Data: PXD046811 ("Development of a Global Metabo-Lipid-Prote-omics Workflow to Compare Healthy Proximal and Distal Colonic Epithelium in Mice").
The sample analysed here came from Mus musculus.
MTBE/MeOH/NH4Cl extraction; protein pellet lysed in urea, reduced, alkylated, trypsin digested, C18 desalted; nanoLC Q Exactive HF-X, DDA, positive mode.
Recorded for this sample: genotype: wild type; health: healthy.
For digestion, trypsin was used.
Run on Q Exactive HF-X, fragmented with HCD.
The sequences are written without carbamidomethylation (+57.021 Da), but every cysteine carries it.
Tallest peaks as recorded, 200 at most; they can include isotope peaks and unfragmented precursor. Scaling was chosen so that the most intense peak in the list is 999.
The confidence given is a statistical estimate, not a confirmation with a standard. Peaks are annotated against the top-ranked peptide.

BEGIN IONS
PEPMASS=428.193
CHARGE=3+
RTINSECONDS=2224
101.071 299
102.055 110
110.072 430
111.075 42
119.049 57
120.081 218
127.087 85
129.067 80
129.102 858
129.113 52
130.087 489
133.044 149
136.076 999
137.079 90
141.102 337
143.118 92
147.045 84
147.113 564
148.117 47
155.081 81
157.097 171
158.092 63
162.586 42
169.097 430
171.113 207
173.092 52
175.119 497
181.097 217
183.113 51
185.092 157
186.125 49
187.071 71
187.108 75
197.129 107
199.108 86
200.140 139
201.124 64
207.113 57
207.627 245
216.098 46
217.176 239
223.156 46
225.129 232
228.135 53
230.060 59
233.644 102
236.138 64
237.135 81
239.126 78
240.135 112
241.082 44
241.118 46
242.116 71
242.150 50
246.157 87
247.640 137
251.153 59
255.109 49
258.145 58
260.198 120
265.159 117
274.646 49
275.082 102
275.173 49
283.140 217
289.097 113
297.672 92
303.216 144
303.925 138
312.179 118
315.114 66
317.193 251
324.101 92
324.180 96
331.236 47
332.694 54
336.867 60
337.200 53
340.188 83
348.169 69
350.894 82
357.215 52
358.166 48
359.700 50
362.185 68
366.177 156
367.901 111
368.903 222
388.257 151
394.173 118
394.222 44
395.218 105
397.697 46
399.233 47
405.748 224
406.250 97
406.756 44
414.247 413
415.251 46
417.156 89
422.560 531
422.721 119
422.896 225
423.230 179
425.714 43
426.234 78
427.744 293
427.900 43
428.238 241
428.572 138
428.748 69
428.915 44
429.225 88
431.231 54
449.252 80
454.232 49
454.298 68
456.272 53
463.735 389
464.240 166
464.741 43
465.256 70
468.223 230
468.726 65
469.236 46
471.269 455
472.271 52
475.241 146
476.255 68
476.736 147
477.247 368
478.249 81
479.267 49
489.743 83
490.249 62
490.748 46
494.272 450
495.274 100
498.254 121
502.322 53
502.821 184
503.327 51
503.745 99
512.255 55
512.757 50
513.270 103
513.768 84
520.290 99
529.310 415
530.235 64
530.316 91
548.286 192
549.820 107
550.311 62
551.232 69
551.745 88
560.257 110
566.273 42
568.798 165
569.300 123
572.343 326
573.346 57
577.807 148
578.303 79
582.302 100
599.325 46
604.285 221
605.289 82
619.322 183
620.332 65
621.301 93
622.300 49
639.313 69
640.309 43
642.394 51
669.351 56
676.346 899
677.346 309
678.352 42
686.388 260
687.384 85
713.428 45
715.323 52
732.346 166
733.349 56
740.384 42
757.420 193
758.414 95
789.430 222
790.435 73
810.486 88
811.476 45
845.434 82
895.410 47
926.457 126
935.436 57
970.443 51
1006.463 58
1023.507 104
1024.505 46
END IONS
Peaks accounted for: 136.076: immonium Y | 175.119: y1 | 110.072: immonium H | 101.071: immonium Q | 604.285: y4 | 732.346: y5 | 133.044: immonium C(cam) | 475.241: y3 | 312.179: y2 | 102.055: immonium E | 560.257: y8++ | 324.101: b2 | 137.079: immonium Y M+1 | 551.745: y8-NH3++ | 605.289: y4 M+1 | 845.434: y6 | 551.232: b4 | 158.092: y1-NH3 | 733.349: y5 M+1 | 715.323: y5-NH3 | 129.113: immonium R | 358.166: y5-NH3++ | 111.075: immonium H M+1
Call: YCNLQEYHR [0.90]
Modified residues: only the fixed ones
Monoisotopic mass: 1281.5561 Da
Matched intensity: 15%
Bond coverage: 8 of 8
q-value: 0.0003
Neutral mass: 1281.557 Da
Apparently also in the isolation window: KEVHLGACGALK (3+), giving 147.113: y1 | 258.145: b2 | 260.198: y2 | 331.236: y3 | 357.215: b3 | 388.257: y4 | 494.272: b4 | 548.286: y5 | 619.322: y6 | 676.346: y7 | 789.430: y8 | 1023.507: b10